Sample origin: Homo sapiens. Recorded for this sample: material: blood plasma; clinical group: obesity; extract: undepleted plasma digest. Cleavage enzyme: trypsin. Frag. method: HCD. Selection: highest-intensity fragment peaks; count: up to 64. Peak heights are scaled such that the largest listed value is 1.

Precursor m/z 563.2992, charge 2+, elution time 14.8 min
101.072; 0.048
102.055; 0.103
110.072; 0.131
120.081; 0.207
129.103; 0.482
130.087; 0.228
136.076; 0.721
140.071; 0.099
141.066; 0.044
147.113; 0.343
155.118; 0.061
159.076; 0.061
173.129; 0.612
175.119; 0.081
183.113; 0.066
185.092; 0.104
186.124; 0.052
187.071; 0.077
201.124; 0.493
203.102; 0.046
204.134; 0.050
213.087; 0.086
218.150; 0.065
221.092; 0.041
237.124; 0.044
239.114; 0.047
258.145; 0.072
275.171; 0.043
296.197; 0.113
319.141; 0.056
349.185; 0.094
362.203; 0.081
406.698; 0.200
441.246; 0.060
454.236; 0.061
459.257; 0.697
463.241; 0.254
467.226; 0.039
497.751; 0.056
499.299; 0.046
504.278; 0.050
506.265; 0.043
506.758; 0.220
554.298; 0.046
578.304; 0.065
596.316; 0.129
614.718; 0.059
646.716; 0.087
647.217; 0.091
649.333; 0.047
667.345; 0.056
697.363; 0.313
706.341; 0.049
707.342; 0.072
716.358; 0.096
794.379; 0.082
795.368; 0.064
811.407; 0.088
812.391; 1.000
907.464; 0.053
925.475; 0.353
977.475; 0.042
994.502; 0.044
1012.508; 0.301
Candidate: LSIN[+0.9840]THPSQK
Certainty: very high
Precursor mass error: +1.1 ppm | Cleavages seen: 9 of 9 | Source protein: Complement C3 (C3, P01024) | Protein positions: 409-418 | Protein's organism: Homo sapiens | Observed mass: 1124.584 Da | Stretches of unproven order: none
Assignments:
* 147.113 = y1
* 275.171 = y2
* 362.203 = y3
* 459.257 = y4
* 596.316 = y5
* 697.363 = y6
* 349.185 = y6^2+
* 812.391 = y7
* 406.698 = y7^2+
* 925.475 = y8
* 463.241 = y8^2+
* 1012.508 = y9
* 506.758 = y9^2+
* 201.124 = b2
* 667.345 = b6
* 129.103 = y1-18
* 130.087 = y1-17
* 258.145 = y2-17
* 441.246 = y4-18
* 578.304 = y5-18
* 794.379 = y7-18
* 795.368 = y7-17
* 907.464 = y8-18
* 454.236 = y8-18^2+
* 994.502 = y9-18
* 497.751 = y9-18^2+
* 183.113 = b2-18
* 296.197 = b3-18
* 649.333 = b6-18
* 173.129 = a2
* 554.298 = p-18^2+
* 185.092 = int. PS
* 239.114 = int. TH
* 467.226 = int. IN[+0.9840]TH
* 101.072 = imm(Q)
* 110.072 = imm(H)